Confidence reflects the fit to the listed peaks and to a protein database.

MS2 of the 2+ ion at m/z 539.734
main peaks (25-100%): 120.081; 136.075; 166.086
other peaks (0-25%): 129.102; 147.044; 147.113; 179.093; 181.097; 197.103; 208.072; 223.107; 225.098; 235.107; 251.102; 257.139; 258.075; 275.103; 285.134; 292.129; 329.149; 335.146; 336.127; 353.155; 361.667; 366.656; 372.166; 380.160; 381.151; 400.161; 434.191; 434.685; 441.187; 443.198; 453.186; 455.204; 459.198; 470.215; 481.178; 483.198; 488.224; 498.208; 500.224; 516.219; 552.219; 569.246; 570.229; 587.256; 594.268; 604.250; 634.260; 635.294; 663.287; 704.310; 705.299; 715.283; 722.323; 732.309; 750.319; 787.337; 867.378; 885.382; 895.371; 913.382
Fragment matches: imm. Y 136.075 | imm. F 120.081 | y1 166.086 | internal SH 225.098 | internal SHF 372.166 | b6-H2O 732.309 | b6 750.319 | b4 516.219 | internal SY-CO 223.107 | y2 329.149 | b5 663.287 | internal SHFS 459.198 | a5 635.294 | b2 292.129 | internal HF 285.134 | internal QSH 353.155 | internal SH-CO 197.103 | a4 488.224 | a6 722.323 | b4-H2O 498.208 | internal QSH-H2O 335.146 | internal QSHF 500.224 | b2-NH3 275.103 | y6 787.337 | b6-H2O(2+) 366.656 | b7-H2O 895.371 | internal SY 251.102 | internal HF-CO 257.139 | a7 885.382 | internal FS 235.107 | b7 913.382
Candidate: YQSHFSYF
Confidence: 95%
Modified residues: none
Elemental formula: C53H63N11O14
Explained intensity: 81%
Backbone bonds with an ion: 5 of 7
Observed mass: 1077.453 Da
Specificity: one end was not made by the enzyme

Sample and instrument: Organism of origin: Marchantia polymorpha. For digestion, trypsin was used. The mass spectrometer used was Orbitrap Exploris 480, with HCD as the fragmentation method.